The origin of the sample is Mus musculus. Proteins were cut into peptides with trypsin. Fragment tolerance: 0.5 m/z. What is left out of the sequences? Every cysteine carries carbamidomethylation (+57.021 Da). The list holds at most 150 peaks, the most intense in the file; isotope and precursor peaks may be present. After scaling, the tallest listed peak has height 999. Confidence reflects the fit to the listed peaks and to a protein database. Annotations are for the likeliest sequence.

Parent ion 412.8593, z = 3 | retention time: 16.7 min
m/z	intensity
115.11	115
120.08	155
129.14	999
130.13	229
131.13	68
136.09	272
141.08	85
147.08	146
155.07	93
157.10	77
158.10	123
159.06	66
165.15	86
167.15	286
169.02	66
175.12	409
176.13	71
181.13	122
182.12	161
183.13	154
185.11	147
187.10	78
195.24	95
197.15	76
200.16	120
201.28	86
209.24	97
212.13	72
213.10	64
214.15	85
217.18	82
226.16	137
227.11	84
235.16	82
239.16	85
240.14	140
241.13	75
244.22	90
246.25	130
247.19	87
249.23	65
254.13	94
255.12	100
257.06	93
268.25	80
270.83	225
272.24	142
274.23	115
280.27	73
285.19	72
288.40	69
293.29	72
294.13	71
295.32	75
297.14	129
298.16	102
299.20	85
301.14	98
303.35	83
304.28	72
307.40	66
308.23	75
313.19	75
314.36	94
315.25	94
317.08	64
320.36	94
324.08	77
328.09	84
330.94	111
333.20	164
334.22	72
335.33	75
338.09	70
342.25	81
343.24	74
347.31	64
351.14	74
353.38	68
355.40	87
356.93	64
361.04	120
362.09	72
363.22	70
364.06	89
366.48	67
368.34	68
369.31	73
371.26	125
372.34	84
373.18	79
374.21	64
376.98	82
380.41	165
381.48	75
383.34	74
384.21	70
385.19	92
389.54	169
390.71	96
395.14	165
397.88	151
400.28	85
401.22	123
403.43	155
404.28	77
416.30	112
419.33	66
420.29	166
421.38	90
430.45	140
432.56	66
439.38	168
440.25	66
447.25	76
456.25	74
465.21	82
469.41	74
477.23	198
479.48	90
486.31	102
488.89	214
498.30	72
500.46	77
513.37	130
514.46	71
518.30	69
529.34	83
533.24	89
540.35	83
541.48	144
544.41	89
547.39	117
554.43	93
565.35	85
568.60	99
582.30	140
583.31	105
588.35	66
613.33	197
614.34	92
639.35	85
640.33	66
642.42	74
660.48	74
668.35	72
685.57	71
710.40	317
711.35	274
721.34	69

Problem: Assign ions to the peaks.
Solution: y1 175.12, y9²⁺ 488.89, y5 477.23, y8²⁺ 439.38, y4 420.29, y3 333.20, y2 246.25, y10²⁺ 554.43, y5²⁺ 239.16, y7 721.34

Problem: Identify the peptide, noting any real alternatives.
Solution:
* EMVRDEGSSAR - 0.99

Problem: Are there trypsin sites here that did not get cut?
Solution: No cut occurred after R4, so the count is 1.

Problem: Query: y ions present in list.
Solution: y1, y2, y3, y4, y5, y7, y8, y9 and y10.